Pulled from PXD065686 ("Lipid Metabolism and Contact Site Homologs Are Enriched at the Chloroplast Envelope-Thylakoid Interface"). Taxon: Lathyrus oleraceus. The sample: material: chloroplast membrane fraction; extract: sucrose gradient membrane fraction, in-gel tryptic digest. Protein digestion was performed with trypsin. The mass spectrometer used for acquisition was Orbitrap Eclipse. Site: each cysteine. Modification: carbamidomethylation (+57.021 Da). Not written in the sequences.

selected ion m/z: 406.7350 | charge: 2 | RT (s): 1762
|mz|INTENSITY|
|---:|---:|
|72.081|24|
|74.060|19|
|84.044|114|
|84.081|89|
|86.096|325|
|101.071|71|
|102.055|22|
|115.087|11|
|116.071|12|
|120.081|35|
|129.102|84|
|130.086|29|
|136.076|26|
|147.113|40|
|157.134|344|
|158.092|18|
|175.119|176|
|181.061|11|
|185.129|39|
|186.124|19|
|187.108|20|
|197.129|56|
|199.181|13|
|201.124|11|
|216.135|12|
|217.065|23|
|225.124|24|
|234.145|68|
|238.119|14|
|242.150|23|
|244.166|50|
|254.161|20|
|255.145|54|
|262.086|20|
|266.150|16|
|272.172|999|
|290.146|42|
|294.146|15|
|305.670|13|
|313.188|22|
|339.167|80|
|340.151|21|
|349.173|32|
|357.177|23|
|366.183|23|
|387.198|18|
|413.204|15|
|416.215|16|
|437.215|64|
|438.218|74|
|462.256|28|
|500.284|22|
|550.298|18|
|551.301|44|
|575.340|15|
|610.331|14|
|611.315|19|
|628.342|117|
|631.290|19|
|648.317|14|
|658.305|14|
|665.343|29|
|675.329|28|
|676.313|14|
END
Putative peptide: AIQLDPR
ID confidence: confident
Mass error: +0.3 ppm
Backbone bonds with an ion: 5 of 6
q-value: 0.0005
Organism: Pisum sativum
Stretches of unproven order: A1-I2
Assignments:
- 272.172: y2
- 157.134: a2
- 86.096: Imm-L/I
- 175.119: y1
- 628.342: y5
- 84.044: Imm-Q-NH3
- 101.071: Imm-Q
- 255.145: y2-NH3
- 185.129: b2
- 242.150: int. IQ
- 357.177: int. QLD
- 313.188: b3
- 500.284: y4
- 254.161: y2-H2O
- 611.315: y5-NH3
- 387.198: y3
- 158.092: y1-NH3
- 610.331: y5-H2O
- 305.670: y5-H2O^2
Likely interfering peptide: GKTEVELLDSK (3+, m/z 406.89): y1 147.113, b2 186.124, y2 234.145, y3 349.173, b4 416.215, y4 462.256, y5 575.340